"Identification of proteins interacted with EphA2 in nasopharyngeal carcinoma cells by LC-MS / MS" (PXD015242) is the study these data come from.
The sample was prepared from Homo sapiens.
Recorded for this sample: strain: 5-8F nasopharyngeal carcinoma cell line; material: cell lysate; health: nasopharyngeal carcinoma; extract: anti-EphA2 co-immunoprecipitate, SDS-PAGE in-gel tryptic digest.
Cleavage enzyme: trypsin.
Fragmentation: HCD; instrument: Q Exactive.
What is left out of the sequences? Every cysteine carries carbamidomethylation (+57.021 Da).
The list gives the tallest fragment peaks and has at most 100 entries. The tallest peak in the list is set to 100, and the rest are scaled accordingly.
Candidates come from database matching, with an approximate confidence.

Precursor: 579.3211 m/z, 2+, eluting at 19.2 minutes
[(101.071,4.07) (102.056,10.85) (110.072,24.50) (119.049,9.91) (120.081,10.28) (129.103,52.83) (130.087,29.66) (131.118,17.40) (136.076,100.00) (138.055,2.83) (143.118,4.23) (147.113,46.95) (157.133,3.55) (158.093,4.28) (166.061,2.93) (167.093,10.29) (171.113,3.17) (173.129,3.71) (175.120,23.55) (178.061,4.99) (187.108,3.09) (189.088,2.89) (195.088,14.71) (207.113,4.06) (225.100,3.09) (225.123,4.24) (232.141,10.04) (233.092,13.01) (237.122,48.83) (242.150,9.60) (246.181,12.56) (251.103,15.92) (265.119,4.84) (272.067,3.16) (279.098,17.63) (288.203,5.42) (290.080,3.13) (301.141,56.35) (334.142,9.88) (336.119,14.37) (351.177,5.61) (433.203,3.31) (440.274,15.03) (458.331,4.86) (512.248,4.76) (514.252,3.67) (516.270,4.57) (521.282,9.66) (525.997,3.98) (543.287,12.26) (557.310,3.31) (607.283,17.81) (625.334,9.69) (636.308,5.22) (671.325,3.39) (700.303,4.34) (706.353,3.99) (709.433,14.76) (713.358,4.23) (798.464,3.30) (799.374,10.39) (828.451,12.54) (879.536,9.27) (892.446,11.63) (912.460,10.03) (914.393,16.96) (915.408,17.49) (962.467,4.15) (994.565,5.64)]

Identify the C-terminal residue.
K (lysine).

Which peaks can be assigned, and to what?
* 147.113 = y1
* 246.181 = y2
* 458.331 = y4
* 709.433 = y6
* 879.536 = y8
* 440.274 = y8²⁺
* 994.565 = y9
* 279.098 = b2
* 336.119 = b3
* 700.303 = b6
* 799.374 = b7
* 912.460 = b8
* 129.103 = y1-H2O
* 130.087 = y1-NH3
* 251.103 = a2
* 351.177 = NHV internal
* 110.072 = imm. H
* 136.076 = imm. Y

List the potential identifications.
YDGINHVIVK (prob. 99%)